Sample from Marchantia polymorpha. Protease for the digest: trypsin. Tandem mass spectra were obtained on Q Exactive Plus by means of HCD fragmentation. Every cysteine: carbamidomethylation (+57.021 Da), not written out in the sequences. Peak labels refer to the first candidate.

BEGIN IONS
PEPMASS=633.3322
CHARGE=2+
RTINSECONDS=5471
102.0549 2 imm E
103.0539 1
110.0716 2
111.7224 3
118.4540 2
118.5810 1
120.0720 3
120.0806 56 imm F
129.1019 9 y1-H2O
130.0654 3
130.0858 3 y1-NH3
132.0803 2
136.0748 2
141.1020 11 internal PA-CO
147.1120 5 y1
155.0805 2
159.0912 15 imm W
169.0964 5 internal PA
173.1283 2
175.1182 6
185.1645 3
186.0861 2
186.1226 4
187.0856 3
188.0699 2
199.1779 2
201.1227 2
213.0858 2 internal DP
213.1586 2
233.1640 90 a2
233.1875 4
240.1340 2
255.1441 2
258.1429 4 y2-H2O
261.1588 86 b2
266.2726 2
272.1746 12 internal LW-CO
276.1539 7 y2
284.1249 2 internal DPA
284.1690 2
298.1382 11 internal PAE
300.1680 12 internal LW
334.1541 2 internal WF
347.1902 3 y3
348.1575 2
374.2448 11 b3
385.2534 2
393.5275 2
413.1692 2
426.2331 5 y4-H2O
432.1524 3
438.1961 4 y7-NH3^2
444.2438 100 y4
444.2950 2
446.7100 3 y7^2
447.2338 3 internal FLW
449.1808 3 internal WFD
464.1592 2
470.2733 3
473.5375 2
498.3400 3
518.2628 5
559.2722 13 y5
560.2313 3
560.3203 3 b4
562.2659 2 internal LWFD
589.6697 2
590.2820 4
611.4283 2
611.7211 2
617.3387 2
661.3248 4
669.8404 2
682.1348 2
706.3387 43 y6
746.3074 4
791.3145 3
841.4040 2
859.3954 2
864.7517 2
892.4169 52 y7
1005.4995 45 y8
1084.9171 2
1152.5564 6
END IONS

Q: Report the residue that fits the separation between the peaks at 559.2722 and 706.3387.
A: Between the peaks lies a gap of 147.0665, matching phenylalanine (F), for which the residue mass is 147.0684.

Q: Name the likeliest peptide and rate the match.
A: IFLWFDPAEK
Reliability: confident
Other possibilities: none

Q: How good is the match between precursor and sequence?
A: Theory gives m/z 633.3319; the error is then +0.5 ppm.

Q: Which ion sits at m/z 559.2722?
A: The ion observed at m/z 559.2722 is y5. It represents the last 5 residues (DPAEK), charge 1+.

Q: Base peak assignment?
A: It is y4 at m/z 444.2438: the last 4 residues (PAEK), charge 1+.

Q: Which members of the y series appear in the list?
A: y1, y2, y3, y4, y5, y6, y7 and y8.